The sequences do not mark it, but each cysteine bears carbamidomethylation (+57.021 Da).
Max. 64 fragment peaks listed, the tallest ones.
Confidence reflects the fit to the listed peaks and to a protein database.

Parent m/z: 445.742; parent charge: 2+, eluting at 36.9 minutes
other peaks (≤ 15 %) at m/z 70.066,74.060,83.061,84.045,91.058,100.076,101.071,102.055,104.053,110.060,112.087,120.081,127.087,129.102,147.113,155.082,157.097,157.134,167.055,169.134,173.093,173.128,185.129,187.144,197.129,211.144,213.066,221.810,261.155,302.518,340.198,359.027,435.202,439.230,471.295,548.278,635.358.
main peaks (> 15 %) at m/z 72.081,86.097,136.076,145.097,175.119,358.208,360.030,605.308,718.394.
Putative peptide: ATIGLMER (0.99)
PTMs: none
Formula: C37H67N11O12S
Theoretical neutral mass: 889.4691 Da
Intensity explained: 44%
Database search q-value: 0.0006
Precursor neutral mass: 889.469 Da
Peak identities: 175.119 y1 +R; 435.202 y3 +ME; 605.308 y5 +GL; 718.394 y6 +I; 173.093 b2 +AT; 155.082 b2-18; 145.097 a2; 74.060 T immonium; 84.045 E-18 immonium; 86.097 L/I immonium; 102.055 E immonium; 104.053 M immonium; 112.087 R-17 immonium

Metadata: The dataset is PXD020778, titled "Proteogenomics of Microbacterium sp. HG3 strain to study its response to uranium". Organism of origin: Microbacterium sp. Experimental condition: strain: HG3. The proteins were cleaved with trypsin. Instrument for these spectra: Q Exactive HF.